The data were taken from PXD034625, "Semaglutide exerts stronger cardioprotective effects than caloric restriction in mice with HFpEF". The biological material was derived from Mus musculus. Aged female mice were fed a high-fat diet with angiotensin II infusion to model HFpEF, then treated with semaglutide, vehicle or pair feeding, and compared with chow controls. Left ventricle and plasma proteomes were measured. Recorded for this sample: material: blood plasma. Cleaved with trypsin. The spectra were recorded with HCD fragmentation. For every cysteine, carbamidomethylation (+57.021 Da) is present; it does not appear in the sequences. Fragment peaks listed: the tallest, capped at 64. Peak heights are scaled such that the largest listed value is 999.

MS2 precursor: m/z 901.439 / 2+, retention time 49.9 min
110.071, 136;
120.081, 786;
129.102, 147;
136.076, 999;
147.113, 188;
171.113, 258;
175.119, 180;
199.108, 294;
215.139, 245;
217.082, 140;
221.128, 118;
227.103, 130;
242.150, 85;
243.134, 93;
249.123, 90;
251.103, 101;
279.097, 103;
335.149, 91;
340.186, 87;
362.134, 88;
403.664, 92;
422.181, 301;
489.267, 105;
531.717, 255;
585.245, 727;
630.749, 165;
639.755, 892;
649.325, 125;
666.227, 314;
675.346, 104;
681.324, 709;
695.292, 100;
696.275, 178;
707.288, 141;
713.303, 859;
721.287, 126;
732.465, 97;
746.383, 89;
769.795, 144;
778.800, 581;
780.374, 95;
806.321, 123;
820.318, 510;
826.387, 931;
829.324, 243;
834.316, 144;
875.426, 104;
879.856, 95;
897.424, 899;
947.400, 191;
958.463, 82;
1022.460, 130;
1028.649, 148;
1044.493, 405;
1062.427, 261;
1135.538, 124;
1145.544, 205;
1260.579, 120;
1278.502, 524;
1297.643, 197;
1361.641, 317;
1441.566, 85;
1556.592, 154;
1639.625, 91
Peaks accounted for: 147.113 y1 +K | 489.267 y5 | 675.346 y6 +W | 746.383 y7 +A | 875.426 y8 +E | 1022.460 y9 +M[Oxidation] | 1135.538 y10 +L | 1361.641 y12 +PE | 681.324 y12++ | 780.374 y14++ +PT | 243.134 b2 +EL | 340.186 b3 +P | 129.102 y1-H2O | 958.463 y9-CH4SO | 1297.643 y12-CH4SO | 649.325 b6-H2O | 215.139 a2
Leading candidate: ELPTPELM[Oxidation]EAWGDAVK
Certainty: 99%
Calculated mass: 1800.8604 Da
Share of listed intensity explained: 18%
Bonds covered: 10 of 15
Protein's organism: Mus musculus
Precursor neutral mass: 1800.863 Da